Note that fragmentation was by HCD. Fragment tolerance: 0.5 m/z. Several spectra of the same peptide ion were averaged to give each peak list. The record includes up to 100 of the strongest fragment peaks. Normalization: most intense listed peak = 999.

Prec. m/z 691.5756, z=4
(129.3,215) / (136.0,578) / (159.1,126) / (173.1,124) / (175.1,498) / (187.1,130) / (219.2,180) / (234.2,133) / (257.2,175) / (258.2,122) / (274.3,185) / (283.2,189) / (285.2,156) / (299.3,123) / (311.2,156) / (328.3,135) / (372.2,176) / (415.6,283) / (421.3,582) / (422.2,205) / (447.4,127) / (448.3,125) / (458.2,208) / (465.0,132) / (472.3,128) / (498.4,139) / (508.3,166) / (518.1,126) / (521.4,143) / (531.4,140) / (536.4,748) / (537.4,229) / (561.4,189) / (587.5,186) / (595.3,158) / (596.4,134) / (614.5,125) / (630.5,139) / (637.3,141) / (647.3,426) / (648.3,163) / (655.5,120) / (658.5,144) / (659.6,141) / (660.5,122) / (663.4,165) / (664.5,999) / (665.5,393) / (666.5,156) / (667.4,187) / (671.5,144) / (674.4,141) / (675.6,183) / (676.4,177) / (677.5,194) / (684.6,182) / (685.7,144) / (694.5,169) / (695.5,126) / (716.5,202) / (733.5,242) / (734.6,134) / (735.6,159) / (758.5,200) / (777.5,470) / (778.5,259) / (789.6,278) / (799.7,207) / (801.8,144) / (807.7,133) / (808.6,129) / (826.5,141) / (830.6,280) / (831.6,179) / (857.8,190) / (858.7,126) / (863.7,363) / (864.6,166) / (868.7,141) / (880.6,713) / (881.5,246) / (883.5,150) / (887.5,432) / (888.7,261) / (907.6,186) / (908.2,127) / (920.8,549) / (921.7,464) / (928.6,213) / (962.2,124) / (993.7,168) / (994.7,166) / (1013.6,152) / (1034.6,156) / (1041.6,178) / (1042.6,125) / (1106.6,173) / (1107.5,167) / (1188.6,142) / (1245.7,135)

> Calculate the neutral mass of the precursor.
It is 2762.273 Da, since (m/z − 1.00728) × 4 gives that value.

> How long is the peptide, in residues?
21 residues in total.

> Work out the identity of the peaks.
175.1 -> y1, 274.3 -> y2, 421.3 -> y3, 536.4 -> y4, 664.5 -> y5, 777.5 -> y6, 716.5 -> y11^2, 311.2 -> b2, 458.2 -> b3, 595.3 -> b4, 758.5 -> b5, 1106.6 -> b8, 735.6 -> b11^2, 799.7 -> b12^2, 863.7 -> b13^2, 920.8 -> b14^2, 1245.7 -> b19^2, 907.6 -> y7-NH3, 283.2 -> a2, 136.0 -> imm Y, 422.2 -> y3 isotope, 537.4 -> y4 isotope, 665.5 -> y5 isotope, 778.5 -> y6 isotope

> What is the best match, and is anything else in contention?
M[+15.9949]YFHYYGQLLHQQNM[+15.9949]LQDFVR - confident

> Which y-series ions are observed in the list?
y1, y2, y3, y4, y5, y6 and y11.

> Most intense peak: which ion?
Peak at m/z 664.5, assigned y5: the last 5 residues (QDFVR), charge 1+.

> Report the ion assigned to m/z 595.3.
m/z 595.3 is labelled b4, which refers to the first 4 residues (MYFH), charge 1+.

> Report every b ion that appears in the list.
b2, b3, b4, b5, b8, b11, b12, b13, b14 and b19.